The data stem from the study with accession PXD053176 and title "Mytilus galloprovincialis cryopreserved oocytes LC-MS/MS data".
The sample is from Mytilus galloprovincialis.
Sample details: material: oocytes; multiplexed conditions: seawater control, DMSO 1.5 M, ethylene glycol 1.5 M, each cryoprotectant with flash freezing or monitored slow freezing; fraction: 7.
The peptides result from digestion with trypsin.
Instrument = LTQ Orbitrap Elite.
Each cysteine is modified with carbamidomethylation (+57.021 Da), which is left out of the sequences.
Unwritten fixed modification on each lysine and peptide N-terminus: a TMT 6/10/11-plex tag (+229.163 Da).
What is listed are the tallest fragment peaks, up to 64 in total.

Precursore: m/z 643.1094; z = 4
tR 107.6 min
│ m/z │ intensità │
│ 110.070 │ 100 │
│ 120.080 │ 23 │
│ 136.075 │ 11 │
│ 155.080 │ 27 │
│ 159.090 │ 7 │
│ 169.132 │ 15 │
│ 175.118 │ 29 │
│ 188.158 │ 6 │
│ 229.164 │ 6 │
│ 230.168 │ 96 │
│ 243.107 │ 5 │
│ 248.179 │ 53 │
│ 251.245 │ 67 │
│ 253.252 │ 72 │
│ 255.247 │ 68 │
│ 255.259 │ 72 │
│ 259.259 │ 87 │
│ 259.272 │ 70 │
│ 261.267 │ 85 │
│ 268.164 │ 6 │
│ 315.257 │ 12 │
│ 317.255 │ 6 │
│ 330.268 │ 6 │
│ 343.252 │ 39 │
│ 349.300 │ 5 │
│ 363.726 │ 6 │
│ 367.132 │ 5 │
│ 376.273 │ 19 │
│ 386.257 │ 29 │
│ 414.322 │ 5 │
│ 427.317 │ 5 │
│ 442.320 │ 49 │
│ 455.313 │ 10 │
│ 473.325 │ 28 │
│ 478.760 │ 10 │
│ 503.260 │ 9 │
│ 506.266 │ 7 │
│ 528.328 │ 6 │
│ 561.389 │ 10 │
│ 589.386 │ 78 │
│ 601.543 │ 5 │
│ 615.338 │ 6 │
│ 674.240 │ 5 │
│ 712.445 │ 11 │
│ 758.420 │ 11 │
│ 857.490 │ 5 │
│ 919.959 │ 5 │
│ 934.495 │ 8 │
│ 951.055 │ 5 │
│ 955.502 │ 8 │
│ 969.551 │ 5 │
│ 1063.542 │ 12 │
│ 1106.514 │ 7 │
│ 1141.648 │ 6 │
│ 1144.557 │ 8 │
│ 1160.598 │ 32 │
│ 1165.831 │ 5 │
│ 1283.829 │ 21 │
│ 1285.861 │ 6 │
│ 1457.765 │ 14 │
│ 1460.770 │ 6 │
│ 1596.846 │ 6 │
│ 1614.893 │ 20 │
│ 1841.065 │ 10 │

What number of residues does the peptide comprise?
17 residues long.

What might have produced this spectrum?
IVFHNDPKPEYQNQLLR
Est. probability: 99%

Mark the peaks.
imm(H) = 110.070, whole tag = 230.168, b3 = 589.386, b2 = 442.320, b1 = 343.252, y9 = 1160.598, y1 = 175.118, imm(F) = 120.080, y11 = 1614.893, y8 = 1063.542, a1 = 315.257, imm(Y) = 136.075, a3 = 561.389, y7 = 934.495, b4 2+ = 363.726, internal HND = 367.132, a2 = 414.322

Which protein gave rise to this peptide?
Carnitine O-palmitoyltransferase 2 (MGAL_10B052332, A0A8B6EIF1), residues 147 to 163.

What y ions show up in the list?
y1, y7, y8, y9 and y11.

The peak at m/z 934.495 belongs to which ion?
The peak at m/z 934.495 comes from y7, that is, the last 7 residues (YQNQLLR), charge 1+.

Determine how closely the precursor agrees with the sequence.
From the calculated m/z, 643.1127, an error of -5.2 ppm follows.